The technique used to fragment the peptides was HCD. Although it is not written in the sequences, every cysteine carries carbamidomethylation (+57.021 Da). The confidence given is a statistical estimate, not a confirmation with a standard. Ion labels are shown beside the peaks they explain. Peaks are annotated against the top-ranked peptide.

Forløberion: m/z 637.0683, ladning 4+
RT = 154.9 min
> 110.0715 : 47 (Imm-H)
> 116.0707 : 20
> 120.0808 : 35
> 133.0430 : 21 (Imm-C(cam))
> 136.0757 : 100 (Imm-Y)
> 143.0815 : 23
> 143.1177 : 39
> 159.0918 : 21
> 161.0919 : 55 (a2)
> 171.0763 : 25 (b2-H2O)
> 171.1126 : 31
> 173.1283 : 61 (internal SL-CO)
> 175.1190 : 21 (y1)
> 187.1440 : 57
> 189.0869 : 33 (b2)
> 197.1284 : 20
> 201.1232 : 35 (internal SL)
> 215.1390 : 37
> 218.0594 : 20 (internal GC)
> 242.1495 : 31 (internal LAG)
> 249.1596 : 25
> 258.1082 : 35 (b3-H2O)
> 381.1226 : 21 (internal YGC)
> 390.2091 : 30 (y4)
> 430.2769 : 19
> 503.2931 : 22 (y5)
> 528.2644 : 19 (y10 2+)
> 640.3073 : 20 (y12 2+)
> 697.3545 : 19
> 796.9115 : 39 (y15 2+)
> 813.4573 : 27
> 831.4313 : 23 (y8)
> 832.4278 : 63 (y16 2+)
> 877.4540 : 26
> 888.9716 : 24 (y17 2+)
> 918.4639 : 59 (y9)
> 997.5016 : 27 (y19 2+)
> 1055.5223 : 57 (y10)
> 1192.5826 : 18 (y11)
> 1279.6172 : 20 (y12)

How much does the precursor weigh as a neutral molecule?
(m/z − 1.00728) × 4 = 2544.244 Da.

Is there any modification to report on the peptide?
Modifications to report: none.

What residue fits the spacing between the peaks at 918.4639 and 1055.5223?
With a residue mass of 137.0589, histidine (H) matches the gap of 137.0584.

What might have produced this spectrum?
TSSLYGCLASLLSHHSAQELAGSR [very strong]

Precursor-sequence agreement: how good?
The calculated m/z equals 637.0670; accordingly, the error equals +2.0 ppm.

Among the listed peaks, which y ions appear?
y1, y4, y5, y8, y9, y10, y11, y12, y15, y16, y17 and y19.